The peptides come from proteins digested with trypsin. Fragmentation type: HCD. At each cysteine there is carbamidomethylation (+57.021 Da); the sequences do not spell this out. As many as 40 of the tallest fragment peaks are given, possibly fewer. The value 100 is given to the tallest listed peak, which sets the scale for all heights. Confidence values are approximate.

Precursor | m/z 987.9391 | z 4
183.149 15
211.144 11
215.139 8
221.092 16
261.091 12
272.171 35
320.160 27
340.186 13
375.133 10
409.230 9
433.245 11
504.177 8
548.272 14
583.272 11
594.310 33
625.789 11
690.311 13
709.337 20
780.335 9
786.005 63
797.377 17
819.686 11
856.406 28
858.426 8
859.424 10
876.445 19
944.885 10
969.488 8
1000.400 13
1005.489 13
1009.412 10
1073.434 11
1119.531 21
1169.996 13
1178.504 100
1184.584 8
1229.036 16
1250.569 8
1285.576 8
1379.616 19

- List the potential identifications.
  YGVLDTNIENMELTPLEQDDEDDDNTLFDANHPR (confidence 0.99)

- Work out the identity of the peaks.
  183.149 int PL-CO; 211.144 int PL; 215.139 int LT; 221.092 b2+; 261.091 int ME; 272.171 y2+; 320.160 b3+; 340.186 int PLE; 375.133 int ENM; 409.230 y3+; 433.245 b4+; 504.177 int ENME; 548.272 b5+; 583.272 int PLEQD; 594.310 y5+; 709.337 y6+; 786.005 y20+++; 819.686 y21+++; 856.406 y7+; 859.424 b8-NH3+; 876.445 b8+; 944.885 y16++; 969.488 y8+; 1000.400 y17-NH3++; 1005.489 b9+; 1073.434 y18++; 1119.531 b10+; 1169.996 y20-NH3++; 1178.504 y20++; 1184.584 y10+; 1229.036 y21++; 1250.569 b11+; 1285.576 y22++; 1379.616 b12+

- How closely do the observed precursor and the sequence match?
  Calculated m/z 987.9393 implies an error of -0.2 ppm.